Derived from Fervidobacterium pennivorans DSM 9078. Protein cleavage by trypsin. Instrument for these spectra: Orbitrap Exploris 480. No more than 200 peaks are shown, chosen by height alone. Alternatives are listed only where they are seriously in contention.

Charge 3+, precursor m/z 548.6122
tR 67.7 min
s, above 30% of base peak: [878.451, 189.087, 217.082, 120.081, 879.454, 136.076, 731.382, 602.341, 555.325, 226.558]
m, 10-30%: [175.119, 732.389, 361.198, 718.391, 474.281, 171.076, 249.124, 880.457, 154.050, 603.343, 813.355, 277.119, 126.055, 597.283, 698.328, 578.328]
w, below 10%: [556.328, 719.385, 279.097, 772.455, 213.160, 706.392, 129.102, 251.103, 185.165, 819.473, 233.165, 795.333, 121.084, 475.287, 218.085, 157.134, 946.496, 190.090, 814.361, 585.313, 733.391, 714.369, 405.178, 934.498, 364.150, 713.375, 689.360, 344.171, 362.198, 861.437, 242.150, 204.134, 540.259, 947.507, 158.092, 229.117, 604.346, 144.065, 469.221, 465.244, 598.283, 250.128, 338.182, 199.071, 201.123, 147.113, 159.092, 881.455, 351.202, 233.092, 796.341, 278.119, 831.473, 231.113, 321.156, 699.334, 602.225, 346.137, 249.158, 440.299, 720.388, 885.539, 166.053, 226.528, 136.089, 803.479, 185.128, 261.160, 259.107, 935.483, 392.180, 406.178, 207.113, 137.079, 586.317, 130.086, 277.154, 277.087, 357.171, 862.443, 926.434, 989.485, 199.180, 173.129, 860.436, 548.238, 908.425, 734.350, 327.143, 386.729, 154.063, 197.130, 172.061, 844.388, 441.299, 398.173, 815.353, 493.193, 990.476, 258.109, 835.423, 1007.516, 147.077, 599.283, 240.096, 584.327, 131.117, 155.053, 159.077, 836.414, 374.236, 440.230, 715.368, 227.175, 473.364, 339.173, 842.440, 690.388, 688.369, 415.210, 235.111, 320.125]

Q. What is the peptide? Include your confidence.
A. {"RLGIDYLDTGAMYR": "99%"}

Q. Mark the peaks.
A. 136.08 is imm. Y, 137.08 is imm. Y 13C, 158.09 is y1-NH3, 175.12 is y1, 235.11 is y3++, 321.16 is y2-NH3, 338.18 is y2, 398.17 is y7-H2O++, 440.30 is b4, 441.30 is b4 13C, 465.24 is b8-NH3++, 469.22 is y3, 540.26 is y4, 555.33 is b5, 556.33 is b5 13C, 597.28 is y5, 598.28 is y5 13C, 599.28 is y5 13C2, 690.39 is a6, 698.33 is y6, 699.33 is y6 13C, 718.39 is b6, 803.48 is a7, 813.36 is y7, 814.36 is y7 13C, 831.47 is b7, 908.43 is y8-H2O, 926.43 is y8, 946.50 is b8, 947.51 is b8 13C
Another precursor seems to contribute: YDIQLNFGK, 2+, precursor 549.28. Ions: 147.11 is y1, 204.13 is y2, 279.10 is b2, 351.20 is y3, 392.18 is b3, 578.33 is y5, 706.39 is y6, 819.47 is y7, 934.50 is y8